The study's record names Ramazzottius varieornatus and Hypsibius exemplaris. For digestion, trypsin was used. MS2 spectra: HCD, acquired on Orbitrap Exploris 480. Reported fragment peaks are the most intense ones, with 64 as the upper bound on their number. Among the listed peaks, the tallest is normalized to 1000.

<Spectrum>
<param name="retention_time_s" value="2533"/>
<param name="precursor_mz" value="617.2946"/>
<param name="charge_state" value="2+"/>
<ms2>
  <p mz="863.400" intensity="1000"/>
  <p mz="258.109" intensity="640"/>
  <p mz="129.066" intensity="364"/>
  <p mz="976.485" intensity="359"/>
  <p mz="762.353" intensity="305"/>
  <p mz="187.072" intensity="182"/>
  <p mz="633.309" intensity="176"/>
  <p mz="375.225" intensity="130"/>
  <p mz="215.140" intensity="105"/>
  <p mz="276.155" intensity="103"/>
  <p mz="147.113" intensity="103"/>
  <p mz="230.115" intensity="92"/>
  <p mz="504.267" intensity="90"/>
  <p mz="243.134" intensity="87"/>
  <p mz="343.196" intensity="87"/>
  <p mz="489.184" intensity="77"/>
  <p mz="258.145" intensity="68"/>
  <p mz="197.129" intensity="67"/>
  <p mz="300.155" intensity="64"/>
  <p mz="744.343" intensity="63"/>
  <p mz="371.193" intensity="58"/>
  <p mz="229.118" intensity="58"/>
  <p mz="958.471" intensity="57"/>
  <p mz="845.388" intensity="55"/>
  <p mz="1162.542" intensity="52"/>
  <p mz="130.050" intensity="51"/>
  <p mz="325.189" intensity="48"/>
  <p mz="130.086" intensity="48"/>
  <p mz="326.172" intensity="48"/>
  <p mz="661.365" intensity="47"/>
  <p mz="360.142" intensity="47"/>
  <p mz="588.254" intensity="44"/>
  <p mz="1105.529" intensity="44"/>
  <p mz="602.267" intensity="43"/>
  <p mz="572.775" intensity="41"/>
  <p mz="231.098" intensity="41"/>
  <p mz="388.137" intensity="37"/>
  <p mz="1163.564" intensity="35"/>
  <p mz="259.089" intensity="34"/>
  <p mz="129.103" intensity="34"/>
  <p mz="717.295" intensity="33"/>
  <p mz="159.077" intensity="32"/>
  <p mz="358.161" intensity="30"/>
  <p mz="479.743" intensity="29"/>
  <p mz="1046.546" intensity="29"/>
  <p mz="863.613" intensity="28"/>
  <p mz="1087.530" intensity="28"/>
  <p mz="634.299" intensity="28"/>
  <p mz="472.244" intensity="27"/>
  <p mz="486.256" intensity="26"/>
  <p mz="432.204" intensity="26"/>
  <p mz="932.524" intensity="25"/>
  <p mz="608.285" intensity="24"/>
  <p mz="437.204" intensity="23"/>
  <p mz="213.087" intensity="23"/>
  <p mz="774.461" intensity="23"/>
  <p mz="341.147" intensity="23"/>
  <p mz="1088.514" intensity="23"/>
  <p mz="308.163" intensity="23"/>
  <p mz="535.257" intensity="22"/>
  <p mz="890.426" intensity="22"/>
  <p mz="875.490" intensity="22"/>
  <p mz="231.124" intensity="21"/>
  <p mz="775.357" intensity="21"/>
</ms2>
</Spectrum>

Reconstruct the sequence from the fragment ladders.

Neutral mass 1232.575 Da (precursor m/z 617.2946, 2+).

y series, reading in from the C-terminus, initial value water plus a proton (19.018):
y1 147.113: +128.095 = K
y2 276.155: +129.042 = E
y3 375.225: +99.070 = V
y4 504.267: +129.042 = E
y5 633.309: +129.042 = E
y6 762.353: +129.044 = E
y7 863.400: +101.047 = T
y8 976.485: +113.085 = L/I
y9 1105.529: +129.044 = E
y10 1162.542: +57.013 = G
Whole peptide (MH+) minus the last y ion: 71.04 = A

b series, reading in from the N-terminus, initial value a proton (1.007):
b ion 129.066: +128.059 = possibly Q, or A + G
b ion 258.109: +129.043 = E
b ion 371.193: +113.084 = L/I
b ion 472.244: +101.051 = T

The assignment is AGELTEEEVEK, and calculation gives its mass as 1232.577 Da. The steps do not tell L from I, so the letters chosen there are not shown by the ladders.

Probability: 0.99
Peak assignments:
b2	129.066
y1-H2O	129.103
y1-NH3	130.086
y1	147.113
int. GE-CO	159.077
int. GE	187.072
int. LT-H2O	197.129
int. TE-H2O	213.087
int. LT	215.140
int. EV	229.118
a3	230.115
int. TE	231.098
int. EL	243.134
b3	258.109
y2-H2O	258.145
y2	276.155
int. GEL	300.155
a4	343.196
int. EEV	358.161
int. TEE	360.142
b4	371.193
y3	375.225
int. EEE	388.137
y7++	432.204
b5	472.244
y8-H2O++	479.743
y4-H2O	486.256
int. TEEE	489.184
y4	504.267
y10-H2O++	572.775
prec-H2O++	608.285
y5	633.309
y6-H2O	744.343
y6	762.353
y7-H2O	845.388
y7	863.400
y8-H2O	958.471
y8	976.485
y9-H2O	1087.530
y9-NH3	1088.514
y9	1105.529
y10	1162.542